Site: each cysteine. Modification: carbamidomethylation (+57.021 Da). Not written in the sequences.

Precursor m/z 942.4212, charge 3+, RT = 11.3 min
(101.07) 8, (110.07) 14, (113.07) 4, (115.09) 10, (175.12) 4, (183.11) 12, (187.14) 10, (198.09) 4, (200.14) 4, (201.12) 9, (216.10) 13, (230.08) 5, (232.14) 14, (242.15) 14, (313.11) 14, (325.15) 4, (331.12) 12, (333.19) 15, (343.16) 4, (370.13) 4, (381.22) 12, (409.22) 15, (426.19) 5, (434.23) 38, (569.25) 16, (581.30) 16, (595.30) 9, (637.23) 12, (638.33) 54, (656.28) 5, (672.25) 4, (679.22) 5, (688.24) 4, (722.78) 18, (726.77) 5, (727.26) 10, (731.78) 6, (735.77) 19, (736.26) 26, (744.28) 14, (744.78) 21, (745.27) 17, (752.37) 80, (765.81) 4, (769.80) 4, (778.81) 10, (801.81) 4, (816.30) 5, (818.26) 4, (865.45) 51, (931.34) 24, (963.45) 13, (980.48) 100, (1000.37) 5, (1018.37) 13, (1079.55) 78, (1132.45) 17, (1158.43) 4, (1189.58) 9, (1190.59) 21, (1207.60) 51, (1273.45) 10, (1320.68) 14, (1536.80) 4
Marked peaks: Imm-Q 101.07 | Imm-H 110.07 | y1 175.12 | b2-H2O 183.11 | internal NT-H2O 198.09 | b2 201.12 | internal NT 216.10 | internal DN 230.08 | y2 232.14 | internal LQ 242.15 | internal DNT-H2O 313.11 | internal DNT 331.12 | y3 333.19 | internal QVD 343.16 | a4 381.22 | b4 409.22 | y4 434.23 | b5 569.25 | y5 581.30 | y11-H2O^2+ 595.30 | b11-NH3^2+ 637.23 | y6 638.33 | b6 656.28 | b13-H2O^2+ 744.28 | b13-NH3^2+ 744.78 | y7 752.37 | y8 865.45 | b8 931.34 | y9-NH3 963.45 | y9 980.48 | b9-H2O 1000.37 | b9 1018.37 | y10 1079.55 | b10-NH3 1158.43 | y11-H2O 1189.58 | y11-NH3 1190.59 | y11 1207.60 | b11-NH3 1273.45 | y12 1320.68
Suggested sequence: LSAHCSCDSR(cit)DNTLQVDINGFTTGR - 0.99
Modifications: citrullination on R10; Molecular formula: C113H181N37O44S2; Explained intensity: 80%; Measured neutral mass: 2824.242 Da

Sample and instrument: Organism(s): Homo sapiens. Sample details: material: recombinant latency-associated peptide of TGF-beta1; treatment: PAD2 citrullination. The digest was prepared with trypsin. Fragmented by HCD.